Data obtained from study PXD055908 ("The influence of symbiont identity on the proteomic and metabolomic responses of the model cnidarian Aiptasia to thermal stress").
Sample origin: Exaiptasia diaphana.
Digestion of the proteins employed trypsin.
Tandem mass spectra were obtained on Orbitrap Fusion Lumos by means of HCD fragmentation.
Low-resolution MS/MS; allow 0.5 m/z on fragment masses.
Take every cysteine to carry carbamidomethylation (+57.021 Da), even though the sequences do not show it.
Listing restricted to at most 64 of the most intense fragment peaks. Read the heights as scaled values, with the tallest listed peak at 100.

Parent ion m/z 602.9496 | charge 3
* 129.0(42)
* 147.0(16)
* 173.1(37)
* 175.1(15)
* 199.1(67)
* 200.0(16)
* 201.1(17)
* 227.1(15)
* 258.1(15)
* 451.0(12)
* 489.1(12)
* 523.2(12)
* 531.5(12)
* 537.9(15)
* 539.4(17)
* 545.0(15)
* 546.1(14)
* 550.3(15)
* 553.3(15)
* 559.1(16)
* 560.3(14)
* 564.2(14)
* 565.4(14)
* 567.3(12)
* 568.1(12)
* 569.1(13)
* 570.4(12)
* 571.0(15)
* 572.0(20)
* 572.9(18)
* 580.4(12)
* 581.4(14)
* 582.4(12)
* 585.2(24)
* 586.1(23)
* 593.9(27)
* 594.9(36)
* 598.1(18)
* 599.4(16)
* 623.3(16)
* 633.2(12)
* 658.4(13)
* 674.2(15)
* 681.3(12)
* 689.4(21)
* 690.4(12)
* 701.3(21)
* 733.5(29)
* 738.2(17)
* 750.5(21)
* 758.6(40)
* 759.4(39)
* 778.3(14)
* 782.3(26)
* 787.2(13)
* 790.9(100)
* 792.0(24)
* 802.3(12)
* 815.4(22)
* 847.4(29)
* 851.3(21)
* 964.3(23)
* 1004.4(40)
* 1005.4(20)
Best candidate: IIDSNNNGKLDGDEM[+15.9949]R (99%)
Modified residues: oxidation on M15 | Molecular formula: C71H119N23O30S | Mass error: +3.1 ppm | Matched intensity: 24% | Protein match: EF-hand domain-containing protein (A0A913YYZ9) | Position in protein: 79-94 | Order taken from the database: S4-N5, N6-K9, G12-M15
Marked peaks: 175.1 y1 | 199.1 a2 | 227.1 b2 | 623.3 y5 | 633.2 y11^2+ | 733.5 y13^2+ | 738.2 y6 | 790.9 y14^2+ | 847.4 y15^2+ | 851.3 y7